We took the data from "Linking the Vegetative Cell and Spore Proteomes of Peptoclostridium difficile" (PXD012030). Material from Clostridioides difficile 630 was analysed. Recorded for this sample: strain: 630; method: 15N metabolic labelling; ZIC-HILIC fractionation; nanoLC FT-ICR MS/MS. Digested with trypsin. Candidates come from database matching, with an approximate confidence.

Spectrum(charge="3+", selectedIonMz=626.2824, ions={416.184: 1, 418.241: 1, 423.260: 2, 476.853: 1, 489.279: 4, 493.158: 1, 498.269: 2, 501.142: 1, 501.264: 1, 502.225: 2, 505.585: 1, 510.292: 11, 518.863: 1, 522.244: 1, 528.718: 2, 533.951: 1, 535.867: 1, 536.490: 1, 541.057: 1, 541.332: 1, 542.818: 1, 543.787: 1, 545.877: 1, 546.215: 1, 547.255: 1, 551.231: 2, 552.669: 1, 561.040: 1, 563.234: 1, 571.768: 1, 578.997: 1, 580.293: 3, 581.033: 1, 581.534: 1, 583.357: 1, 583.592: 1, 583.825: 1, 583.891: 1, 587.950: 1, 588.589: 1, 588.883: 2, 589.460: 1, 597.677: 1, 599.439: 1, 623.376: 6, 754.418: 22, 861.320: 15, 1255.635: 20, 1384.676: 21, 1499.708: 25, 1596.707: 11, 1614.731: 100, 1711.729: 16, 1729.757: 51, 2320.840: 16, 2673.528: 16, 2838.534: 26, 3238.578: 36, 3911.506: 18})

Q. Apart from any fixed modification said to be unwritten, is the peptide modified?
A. None to report.

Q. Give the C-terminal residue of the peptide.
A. Lysine, i.e. K.

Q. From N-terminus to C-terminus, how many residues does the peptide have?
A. Length: 15 residues.

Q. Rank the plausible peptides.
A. {"FDDDESREEMISYLK": "99%"}

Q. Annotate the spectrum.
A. y3 at 423.260, b4 at 493.158, int(ESRE) at 502.225, y4 at 510.292, y5 at 623.376, y6 at 754.418, y10 at 1255.635, y11 at 1384.676, y12 at 1499.708, y13-H2O at 1596.707, y13 at 1614.731, y14 at 1729.757

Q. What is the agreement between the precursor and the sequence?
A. The deviation from the calculated m/z of 626.2805 is +3.0 ppm.

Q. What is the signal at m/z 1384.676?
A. Assignment for m/z 1384.676: y11, i.e. the last 11 residues (ESREEMISYLK), charge 1+.

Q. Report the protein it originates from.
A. Germination protease (gpr, Q182F6), residues 71 to 85.